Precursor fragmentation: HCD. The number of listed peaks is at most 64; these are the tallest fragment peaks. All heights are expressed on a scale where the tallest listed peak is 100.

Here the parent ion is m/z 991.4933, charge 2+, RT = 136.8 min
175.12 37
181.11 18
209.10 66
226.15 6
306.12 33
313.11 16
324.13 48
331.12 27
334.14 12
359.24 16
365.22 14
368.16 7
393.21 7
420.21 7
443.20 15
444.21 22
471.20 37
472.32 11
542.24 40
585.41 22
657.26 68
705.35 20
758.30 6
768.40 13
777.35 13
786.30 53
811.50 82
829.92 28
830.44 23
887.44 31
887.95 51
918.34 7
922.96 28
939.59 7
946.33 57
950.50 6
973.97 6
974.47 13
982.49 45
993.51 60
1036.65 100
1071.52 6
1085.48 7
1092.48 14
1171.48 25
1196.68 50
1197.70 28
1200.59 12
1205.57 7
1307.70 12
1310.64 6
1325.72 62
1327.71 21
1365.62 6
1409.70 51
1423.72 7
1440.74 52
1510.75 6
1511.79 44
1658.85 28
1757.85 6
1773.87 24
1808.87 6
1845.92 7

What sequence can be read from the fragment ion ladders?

The neutral mass of the precursor (m/z 991.4933, 2+) is 1980.972 Da.

y ladder from the C-terminus, baseline water + proton = 19.018:
y1 175.12: +156.10 = R
y3 359.24: +184.12 = a gap that could be A + L/I
y4 472.32: +113.08 = L/I
y5 585.41: +113.09 = L/I
y7 811.50: +226.09 = a gap that could be E + P
y8 939.59: +128.09 = K
y9 1036.65: +97.06 = P
y10 1196.68: +160.03 = C(+57.02)
y11 1325.72: +129.04 = E
y12 1440.74: +115.02 = D
y13 1511.79: +71.05 = A
y14 1658.85: +147.06 = F
y15 1773.87: +115.02 = D
Delta (MH+ - last y): 208.11 = a gap that could be A + H

b ladder (N-terminus first), start = proton (1.007):
b2 209.10: +208.09 = a gap that could be A + H
b3 324.13: +115.03 = D
b4 471.20: +147.07 = F
b5 542.24: +71.04 = A
b6 657.26: +115.02 = D
b7 786.30: +129.04 = E
b8 946.33: +160.03 = C(+57.02)
b10 1171.48: +225.15 = a gap that could be K + P

Result: {208.09}DFADEC(+57.02)PK{226.09}LL{184.12}R, incomplete where a mass is shown. L is written for L/I.

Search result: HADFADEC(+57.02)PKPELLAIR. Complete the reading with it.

208.09 Da is HA, whose residues add up to 208.096.
226.09 Da is PE, whose residues add up to 226.095.
184.12 Da is AI, whose residues add up to 184.121.
The whole peptide comes to 1980.973 Da, against 1980.972 measured.

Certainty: 99%
Fragment matches: 175.12 is y1, 181.11 is a2, 209.10 is b2, 226.15 is internal-PK, 306.12 is b3-18, 324.13 is b3, 334.14 is internal-ADF, 359.24 is y3, 443.20 is a4, 471.20 is b4, 472.32 is y4, 542.24 is b5, 585.41 is y5, 657.26 is b6, 786.30 is b7, 811.50 is y7, 829.92 is y14^2, 887.44 is y15^2, 887.95 is y15^2 M+1, 918.34 is a8, 922.96 is y16^2, 939.59 is y8, 946.33 is b8, 982.49 is p-18^2, 1036.65 is y9, 1171.48 is b10, 1196.68 is y10, 1307.70 is y11-18, 1325.72 is y11, 1423.72 is y12-17, 1440.74 is y12, 1511.79 is y13, 1658.85 is y14, 1773.87 is y15